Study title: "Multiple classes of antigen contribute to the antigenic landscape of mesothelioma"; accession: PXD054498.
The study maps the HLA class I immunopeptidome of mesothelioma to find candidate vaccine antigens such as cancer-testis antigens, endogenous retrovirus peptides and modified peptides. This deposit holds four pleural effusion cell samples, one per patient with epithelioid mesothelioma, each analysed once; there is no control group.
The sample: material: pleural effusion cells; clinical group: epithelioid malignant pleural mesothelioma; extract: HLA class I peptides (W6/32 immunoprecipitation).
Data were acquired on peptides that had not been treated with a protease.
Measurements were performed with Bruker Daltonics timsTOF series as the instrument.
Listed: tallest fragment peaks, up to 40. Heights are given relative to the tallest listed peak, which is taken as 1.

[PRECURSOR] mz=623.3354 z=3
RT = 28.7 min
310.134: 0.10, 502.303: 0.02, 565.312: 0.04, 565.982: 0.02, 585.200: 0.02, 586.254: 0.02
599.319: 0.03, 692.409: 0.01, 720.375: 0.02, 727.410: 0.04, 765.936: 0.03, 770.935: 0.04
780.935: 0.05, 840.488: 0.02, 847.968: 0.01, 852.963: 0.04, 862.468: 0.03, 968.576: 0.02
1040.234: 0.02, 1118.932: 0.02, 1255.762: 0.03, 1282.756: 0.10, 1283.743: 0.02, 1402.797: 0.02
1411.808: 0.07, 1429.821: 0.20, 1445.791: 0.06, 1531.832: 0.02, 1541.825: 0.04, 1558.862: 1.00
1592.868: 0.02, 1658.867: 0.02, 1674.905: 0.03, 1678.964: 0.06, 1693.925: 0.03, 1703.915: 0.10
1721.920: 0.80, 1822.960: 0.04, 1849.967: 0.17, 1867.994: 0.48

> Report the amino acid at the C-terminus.
Q, that is, glutamine.

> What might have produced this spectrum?
TNRINKLKNSLFEYQ
Reliability: very high, 99%

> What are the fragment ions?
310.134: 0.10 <y2>, 502.303: 0.02 <none>, 565.312: 0.04 <none>, 565.982: 0.02 <none>, 585.200: 0.02 <none>, 586.254: 0.02 <y4>
599.319: 0.03 <b5>, 692.409: 0.01 <none>, 720.375: 0.02 <none>, 727.410: 0.04 <b6>, 765.936: 0.03 <none>, 770.935: 0.04 <b13-18^2>
780.935: 0.05 <none>, 840.488: 0.02 <b7>, 847.968: 0.01 <none>, 852.963: 0.04 <b14-17^2>, 862.468: 0.03 <none>, 968.576: 0.02 <b8>
1040.234: 0.02 <none>, 1118.932: 0.02 <none>, 1255.762: 0.03 <none>, 1282.756: 0.10 <b11>, 1283.743: 0.02 <b11 13C>, 1402.797: 0.02 <none>
1411.808: 0.07 <b12-18>, 1429.821: 0.20 <b12>, 1445.791: 0.06 <none>, 1531.832: 0.02 <none>, 1541.825: 0.04 <b13-17>, 1558.862: 1.00 <b13>
1592.868: 0.02 <none>, 1658.867: 0.02 <none>, 1674.905: 0.03 <none>, 1678.964: 0.06 <none>, 1693.925: 0.03 <a14>, 1703.915: 0.10 <b14-18>
1721.920: 0.80 <b14>, 1822.960: 0.04 <none>, 1849.967: 0.17 <none>, 1867.994: 0.48 <parent>

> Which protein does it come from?
Fibrinogen alpha chain (FGA, P02671), residues 82 to 96.

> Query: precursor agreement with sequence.
m/z (calc) = 623.3390; error = -5.8 ppm.

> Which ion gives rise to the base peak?
At m/z 1558.862: b13, corresponding to the first 13 residues (TNRINKLKNSLFE), charge 1+.

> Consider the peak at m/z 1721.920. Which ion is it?
The identity of the m/z 1721.920 peak is b14: the first 14 residues (TNRINKLKNSLFEY), charge 1+.